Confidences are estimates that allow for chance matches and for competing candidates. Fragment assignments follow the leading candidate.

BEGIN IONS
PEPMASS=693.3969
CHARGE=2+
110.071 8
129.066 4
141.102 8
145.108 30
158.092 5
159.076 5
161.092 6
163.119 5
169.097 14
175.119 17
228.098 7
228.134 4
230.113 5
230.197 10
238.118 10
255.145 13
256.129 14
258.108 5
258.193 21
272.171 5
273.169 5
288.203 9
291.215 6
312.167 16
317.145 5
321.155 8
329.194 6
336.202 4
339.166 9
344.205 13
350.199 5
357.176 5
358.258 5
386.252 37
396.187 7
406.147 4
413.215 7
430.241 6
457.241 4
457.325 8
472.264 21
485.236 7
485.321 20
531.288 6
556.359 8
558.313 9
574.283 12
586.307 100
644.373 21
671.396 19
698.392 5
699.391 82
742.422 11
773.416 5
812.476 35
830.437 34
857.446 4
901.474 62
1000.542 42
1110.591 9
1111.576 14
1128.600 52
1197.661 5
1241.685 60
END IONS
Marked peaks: y1+ at 175.12 | y2+ at 272.17 | y3+ at 329.19 | y4+ at 430.24 | y5+ at 531.29 | y6+ at 644.37 | y7+ at 773.42 | y8+ at 830.44 | y9+ at 901.47 | y10+ at 1000.54 | y11+ at 1128.60 | b1+ at 258.19 | b2+ at 386.25 | b3+ at 485.32 | b4+ at 556.36 | b6+ at 742.42 | y1-NH3+ at 158.09 | y2-NH3+ at 255.15 | y3-NH3+ at 312.17 | y4-NH3+ at 413.22 | y11-H2O+ at 1110.59 | y11-NH3+ at 1111.58 | a1+ at 230.20 | a2+ at 358.26 | a3+ at 457.33 | internal AG at 129.07 | internal TG at 159.08 | internal QV at 228.13 | internal TGP-H2O at 238.12 | internal TGP at 256.13 | internal AGE at 258.11 | internal VAGE at 357.18 | intact tag at 145.11
Interpretation: [+144.1021]-LQVAGEITTGPR 99%
Modified residues: an iTRAQ 4-plex tag on the N-terminus
Precursor neutral mass: 1384.779 Da

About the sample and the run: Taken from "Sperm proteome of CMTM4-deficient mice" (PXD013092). Source species: Mus musculus. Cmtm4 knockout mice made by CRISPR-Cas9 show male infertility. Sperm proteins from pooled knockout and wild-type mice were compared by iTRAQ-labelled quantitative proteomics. The sample: material: sperm; itraq mix: Cmtm4 knockout and wild type. Protein cleavage by trypsin. The instrument used was Q Exactive.